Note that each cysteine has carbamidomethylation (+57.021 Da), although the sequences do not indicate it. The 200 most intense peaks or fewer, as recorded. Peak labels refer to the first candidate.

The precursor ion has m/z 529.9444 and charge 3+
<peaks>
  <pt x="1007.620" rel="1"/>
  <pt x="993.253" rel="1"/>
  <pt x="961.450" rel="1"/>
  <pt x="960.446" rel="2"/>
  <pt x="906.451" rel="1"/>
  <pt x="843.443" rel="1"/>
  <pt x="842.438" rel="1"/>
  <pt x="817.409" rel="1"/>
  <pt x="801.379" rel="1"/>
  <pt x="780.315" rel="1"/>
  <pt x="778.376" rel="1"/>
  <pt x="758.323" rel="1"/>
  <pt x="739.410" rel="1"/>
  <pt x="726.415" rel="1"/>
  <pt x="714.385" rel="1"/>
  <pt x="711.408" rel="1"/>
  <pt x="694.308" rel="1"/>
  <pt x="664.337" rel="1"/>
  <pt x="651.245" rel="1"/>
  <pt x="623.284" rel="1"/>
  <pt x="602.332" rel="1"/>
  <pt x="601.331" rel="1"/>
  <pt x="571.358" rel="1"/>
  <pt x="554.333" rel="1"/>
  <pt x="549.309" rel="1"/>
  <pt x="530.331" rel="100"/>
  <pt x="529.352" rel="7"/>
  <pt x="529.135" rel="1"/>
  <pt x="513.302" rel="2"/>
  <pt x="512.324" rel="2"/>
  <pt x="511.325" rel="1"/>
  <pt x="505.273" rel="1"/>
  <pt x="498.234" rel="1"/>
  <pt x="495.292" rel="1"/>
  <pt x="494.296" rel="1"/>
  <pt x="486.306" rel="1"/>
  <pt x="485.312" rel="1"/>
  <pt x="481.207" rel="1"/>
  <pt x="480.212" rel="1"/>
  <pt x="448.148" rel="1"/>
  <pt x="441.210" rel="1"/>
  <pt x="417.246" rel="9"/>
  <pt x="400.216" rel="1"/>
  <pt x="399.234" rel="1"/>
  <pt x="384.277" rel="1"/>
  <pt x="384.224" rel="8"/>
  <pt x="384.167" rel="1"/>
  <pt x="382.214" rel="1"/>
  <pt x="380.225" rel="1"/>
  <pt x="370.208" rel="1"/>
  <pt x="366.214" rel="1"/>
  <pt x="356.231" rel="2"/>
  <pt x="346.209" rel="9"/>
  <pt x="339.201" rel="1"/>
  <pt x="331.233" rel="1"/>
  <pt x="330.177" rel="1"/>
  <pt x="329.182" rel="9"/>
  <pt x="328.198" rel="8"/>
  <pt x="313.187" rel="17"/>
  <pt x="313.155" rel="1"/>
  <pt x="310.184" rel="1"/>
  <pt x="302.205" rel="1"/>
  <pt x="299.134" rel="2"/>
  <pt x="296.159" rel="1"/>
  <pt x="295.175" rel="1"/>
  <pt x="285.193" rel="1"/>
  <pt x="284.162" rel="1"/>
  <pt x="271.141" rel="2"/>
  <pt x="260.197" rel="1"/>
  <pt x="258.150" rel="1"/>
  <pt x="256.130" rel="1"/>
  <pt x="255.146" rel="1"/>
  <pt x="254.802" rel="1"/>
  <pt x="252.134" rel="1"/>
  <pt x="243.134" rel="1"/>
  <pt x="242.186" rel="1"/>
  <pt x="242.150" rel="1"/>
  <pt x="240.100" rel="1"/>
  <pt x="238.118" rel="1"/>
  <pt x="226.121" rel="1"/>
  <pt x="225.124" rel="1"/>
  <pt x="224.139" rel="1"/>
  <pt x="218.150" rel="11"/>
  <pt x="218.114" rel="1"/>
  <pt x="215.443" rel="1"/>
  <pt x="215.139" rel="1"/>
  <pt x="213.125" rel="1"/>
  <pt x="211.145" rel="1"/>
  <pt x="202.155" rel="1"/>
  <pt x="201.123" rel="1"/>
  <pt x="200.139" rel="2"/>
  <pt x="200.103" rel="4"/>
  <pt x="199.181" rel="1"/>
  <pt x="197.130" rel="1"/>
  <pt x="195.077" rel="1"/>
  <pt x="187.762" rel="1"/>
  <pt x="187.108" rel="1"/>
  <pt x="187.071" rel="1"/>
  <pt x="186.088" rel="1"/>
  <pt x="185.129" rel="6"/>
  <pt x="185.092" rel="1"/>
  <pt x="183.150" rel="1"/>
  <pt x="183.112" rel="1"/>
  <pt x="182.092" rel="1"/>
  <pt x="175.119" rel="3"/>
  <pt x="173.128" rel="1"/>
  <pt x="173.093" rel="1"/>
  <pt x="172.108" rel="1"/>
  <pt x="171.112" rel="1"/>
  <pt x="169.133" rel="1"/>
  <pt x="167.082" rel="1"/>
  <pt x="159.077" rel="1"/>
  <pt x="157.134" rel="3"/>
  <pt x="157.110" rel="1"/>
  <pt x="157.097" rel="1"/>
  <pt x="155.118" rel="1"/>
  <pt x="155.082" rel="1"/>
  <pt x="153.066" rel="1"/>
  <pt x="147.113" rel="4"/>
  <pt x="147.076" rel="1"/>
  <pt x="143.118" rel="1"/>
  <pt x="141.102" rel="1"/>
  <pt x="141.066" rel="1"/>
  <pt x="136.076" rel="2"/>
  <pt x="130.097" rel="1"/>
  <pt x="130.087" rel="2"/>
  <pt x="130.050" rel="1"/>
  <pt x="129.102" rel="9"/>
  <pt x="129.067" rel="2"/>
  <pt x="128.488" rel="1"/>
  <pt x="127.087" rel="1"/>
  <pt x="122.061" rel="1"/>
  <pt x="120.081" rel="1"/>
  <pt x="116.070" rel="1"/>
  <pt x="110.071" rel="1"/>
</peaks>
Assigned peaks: 147.11: y1+; 218.15: y2+; 331.23: y3+; 549.31: y5+; 664.34: y6+; 778.38: y7+; 906.45: y9+; 242.19: b2+; 554.33: b6+; 739.41: b8+; 370.21: b8++; 129.10: y1-H2O+; 130.09: y1-NH3+; 200.14: y2-H2O+; 201.12: y2-NH3+; 485.31: y5-CH4SO+; 842.44: y9-CH4SO+; 843.44: y9-CH4SO+ isotope
Suggested sequence: KLPSAGQGANDM(+15.99)ALAK (prob. 0.90)
Modified residues: oxidation on M12 | Molecular formula: C66H114N20O23S | Calculated monoisotopic mass: 1586.8086 Da | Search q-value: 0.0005 | Protein match: Cytospin-A (SPECC1L, Q69YQ0) | Residues: 137-152 | Protein's organism: Homo sapiens

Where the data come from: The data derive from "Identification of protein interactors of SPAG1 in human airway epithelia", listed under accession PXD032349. Derived from Homo sapiens. Digestion enzyme: trypsin. For these measurements the instrument was Q Exactive HF and fragmentation was done by HCD.